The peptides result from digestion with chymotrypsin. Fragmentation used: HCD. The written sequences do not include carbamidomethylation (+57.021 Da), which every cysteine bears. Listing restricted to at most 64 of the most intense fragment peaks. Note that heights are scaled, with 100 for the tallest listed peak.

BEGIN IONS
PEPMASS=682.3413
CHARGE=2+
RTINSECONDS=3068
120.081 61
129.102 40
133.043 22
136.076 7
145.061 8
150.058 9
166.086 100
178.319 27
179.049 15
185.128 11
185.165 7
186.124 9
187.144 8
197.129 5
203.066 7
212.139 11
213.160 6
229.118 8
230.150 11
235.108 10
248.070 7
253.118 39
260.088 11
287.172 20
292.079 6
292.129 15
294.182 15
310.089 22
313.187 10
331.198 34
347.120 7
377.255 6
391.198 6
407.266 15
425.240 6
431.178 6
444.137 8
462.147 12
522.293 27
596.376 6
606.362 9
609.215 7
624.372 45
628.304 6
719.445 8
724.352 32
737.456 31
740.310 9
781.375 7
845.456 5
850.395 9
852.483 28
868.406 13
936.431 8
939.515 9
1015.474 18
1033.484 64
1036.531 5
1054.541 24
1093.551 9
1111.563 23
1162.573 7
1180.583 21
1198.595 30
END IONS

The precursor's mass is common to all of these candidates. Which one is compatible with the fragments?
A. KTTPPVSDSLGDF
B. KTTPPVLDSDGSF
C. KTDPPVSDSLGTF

KTTPPVLDSDGSF, candidate B. Matched fragment ions of the b and y series: 8 for A, 14 for B and 3 for C.

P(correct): 99%
Interpreted peaks: 166.09 y1; 253.12 y2; 740.31 y7; 936.43 y9; 1033.48 y10; 230.15 b2; 331.20 b3; 624.37 b6; 737.46 b7; 852.48 b8; 939.52 b9; 1054.54 b10; 1111.56 b11; 1198.60 b12; 235.11 y2-H2O; 292.13 y3-H2O; 609.22 y6-H2O; 1015.47 y10-H2O; 212.14 b2-H2O; 313.19 b3-H2O; 606.36 b6-H2O; 719.45 b7-H2O; 1036.53 b10-H2O; 1093.55 b11-H2O; 1180.58 b12-H2O; 596.38 a6; 145.06 GS internal; 185.17 VL-CO internal; 197.13 PV internal; 203.07 DS internal; 213.16 VL internal; 229.12 LD internal; 260.09 SDG internal; 294.18 PPV internal; 347.12 SDGS internal; 407.27 PPVL internal; 425.24 PVLD internal; 431.18 LDSD internal; 522.29 PPVLD internal; 120.08 imm F